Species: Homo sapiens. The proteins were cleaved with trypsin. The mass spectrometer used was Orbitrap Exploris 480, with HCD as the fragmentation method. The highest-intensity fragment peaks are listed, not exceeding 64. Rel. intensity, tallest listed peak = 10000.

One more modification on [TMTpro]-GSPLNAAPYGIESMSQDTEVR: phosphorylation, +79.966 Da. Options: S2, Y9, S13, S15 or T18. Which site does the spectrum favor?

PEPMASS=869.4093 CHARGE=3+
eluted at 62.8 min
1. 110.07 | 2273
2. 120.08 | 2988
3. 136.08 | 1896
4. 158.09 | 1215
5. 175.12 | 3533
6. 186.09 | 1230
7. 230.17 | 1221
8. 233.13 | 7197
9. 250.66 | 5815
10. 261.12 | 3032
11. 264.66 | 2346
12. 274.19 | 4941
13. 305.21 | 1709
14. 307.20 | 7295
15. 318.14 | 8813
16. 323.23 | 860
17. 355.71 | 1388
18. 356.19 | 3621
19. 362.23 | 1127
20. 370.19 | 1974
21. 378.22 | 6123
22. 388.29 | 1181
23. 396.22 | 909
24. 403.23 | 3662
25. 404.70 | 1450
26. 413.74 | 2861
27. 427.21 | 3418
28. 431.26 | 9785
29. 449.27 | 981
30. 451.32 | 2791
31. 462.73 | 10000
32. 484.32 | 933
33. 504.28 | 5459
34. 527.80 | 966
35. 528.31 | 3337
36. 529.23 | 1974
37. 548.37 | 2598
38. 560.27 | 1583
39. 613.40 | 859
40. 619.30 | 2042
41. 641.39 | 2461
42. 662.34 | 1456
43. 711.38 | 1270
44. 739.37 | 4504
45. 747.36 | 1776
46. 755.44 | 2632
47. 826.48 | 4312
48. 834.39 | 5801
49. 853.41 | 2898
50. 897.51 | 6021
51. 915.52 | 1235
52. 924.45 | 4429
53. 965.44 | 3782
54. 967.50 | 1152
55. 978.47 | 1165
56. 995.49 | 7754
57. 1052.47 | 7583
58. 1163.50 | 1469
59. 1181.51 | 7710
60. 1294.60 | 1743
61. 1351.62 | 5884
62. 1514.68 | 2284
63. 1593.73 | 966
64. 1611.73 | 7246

b4 at 739.37, b7 at 995.49 and y14 at 1611.73 can be matched with the modification on S2, but not with it on Y9. The ions b7 at 995.49, y9 at 1052.47 and y10 at 1181.51 fit S2 and not S13. Checked against b7 at 995.49, y9 at 1052.47 and y10 at 1181.51: S2 fits, no fit for S15. The modification is assigned to S2: [TMTpro]-GS[Phospho]PLNAAPYGIESMSQDTEVR.

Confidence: 99%
Assigned peaks:
* 431.26 = b2-H3PO4
* 318.14 = internal PYG
* 995.49 = b7
* 1181.51 = y10
* 1052.47 = y9
* 1611.73 = y14
* 233.13 = internal PY-CO
* 897.51 = b7-H3PO4
* 1351.62 = y12
* 834.39 = y7
* 504.28 = y4
* 274.19 = y2
* 739.37 = b4
* 924.45 = b6
* 826.48 = b6-H3PO4
* 965.44 = y8
* 403.23 = y3
* 175.12 = y1
* 528.31 = b3-H3PO4
* 261.12 = internal PY
* 853.41 = b5
* 755.44 = b5-H3PO4
* 641.39 = b4-H3PO4
* 1514.68 = y13
* 619.30 = y5
* 529.23 = b2
* 136.08 = immonium Y
* 747.36 = y6
* 1294.60 = y11
* 305.21 = cleaved tag
* 560.27 = internal PYGIE
* 1163.50 = y10-H2O
* 711.38 = a4
* 186.09 = internal NA
* 158.09 = y1-NH3
* 978.47 = b7-NH3
* 362.23 = b1
* 1593.73 = y14-H2O
* 396.22 = internal PLNA